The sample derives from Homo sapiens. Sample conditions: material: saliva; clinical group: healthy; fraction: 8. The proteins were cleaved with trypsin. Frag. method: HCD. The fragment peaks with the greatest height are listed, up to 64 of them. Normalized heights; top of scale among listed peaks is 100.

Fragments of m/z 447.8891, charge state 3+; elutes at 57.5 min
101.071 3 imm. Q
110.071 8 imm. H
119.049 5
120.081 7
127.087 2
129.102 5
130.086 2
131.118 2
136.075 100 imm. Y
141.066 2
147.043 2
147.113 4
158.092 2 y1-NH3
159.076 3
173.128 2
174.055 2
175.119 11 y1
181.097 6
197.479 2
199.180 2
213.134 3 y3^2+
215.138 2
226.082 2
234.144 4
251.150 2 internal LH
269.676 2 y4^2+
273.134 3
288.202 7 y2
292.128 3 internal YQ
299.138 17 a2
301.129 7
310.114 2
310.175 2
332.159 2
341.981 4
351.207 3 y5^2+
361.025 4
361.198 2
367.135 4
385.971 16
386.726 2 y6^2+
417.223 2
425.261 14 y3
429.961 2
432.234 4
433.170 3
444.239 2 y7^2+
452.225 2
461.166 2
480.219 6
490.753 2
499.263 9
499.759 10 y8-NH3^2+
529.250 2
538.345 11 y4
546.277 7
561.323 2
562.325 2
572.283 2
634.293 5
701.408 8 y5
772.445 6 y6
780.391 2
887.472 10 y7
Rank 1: YYQN[Deamidated]AYLHLR (prob. 99%)
Mods: deamidation on N4; Elemental formula: C63H88N16O17; Calculated monoisotopic mass: 1340.6513 Da; Precursor error: -4.4 ppm; Protein match: Alpha-2-macroglobulin-like protein 1 (A2ML1, A8K2U0); Protein positions: 434-443; Organism: Homo sapiens; Measured neutral mass: 1340.645 Da; Residues whose order the peaks leave open: Y1-Q3